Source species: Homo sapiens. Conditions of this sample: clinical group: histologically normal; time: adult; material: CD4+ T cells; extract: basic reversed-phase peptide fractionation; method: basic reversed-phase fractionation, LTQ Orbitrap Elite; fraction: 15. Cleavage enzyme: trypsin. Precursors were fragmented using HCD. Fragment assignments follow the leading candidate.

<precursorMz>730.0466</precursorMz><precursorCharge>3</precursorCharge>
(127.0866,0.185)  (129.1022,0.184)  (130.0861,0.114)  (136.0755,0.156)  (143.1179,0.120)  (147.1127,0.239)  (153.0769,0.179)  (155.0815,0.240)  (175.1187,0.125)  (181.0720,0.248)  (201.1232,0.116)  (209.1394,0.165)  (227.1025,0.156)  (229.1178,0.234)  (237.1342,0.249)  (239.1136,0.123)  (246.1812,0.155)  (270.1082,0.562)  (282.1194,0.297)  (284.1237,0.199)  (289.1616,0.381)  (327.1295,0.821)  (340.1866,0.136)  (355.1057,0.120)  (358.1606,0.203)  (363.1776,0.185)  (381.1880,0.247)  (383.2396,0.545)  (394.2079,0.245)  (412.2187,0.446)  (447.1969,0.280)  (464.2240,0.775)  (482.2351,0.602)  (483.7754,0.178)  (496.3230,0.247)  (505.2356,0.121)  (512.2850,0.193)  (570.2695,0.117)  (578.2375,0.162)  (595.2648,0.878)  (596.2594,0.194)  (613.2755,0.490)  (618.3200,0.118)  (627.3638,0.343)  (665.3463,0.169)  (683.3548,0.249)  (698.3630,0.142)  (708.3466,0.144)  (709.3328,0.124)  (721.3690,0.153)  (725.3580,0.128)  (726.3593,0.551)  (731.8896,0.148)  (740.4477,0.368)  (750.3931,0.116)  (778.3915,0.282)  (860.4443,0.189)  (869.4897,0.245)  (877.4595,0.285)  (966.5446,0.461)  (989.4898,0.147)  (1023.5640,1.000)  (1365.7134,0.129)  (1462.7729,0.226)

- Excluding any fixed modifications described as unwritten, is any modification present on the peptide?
  Yes, it carries carbamylation on the N-terminus.

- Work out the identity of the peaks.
  y1 +K 147.1127
y2 +V 246.1812
y3 +H 383.2396
y4 +L 496.3230
y5 +M 627.3638
y6 +L 740.4477
y7 +E 869.4897
y8 +P 966.5446
y8^2 483.7754
y9 +G 1023.5640
y9^2 512.2850
y13 1365.7134
y14 +P 1462.7729
y14^2 731.8896
b1 +[+43.0058]-H 181.0720
b2 +T 282.1194
b3 +V 381.1880
b4 +T 482.2351
b5 +M 613.2755
b6 +I 726.3593
y1-18 129.1022
y1-17 130.0861
b3-18 363.1776
b4-18 464.2240
b5-18 595.2648
b6-18 708.3466
a1 153.0769
a6 698.3630
internal PG-28 127.0866
internal PG 155.0815
internal TV 201.1232
internal HV-28 209.1394
internal PE 227.1025
internal HV 237.1342
internal PGD 270.1082
internal GPE 284.1237
internal PGDG 327.1295
internal PEL 340.1866
internal PELMLH 721.3690

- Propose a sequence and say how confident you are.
  [+43.0058]-HTVTMIPGDGIGPELMLHVK
Reliability: very high, 99%
Close rivals: none close

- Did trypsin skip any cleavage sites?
  It has none.

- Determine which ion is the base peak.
  At m/z 1023.5640 the ion is y9, which denotes the last 9 residues (GPELMLHVK), charge 1+.

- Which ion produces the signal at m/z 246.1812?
  m/z 246.1812, ion y2, the last 2 residues (VK), charge 1+.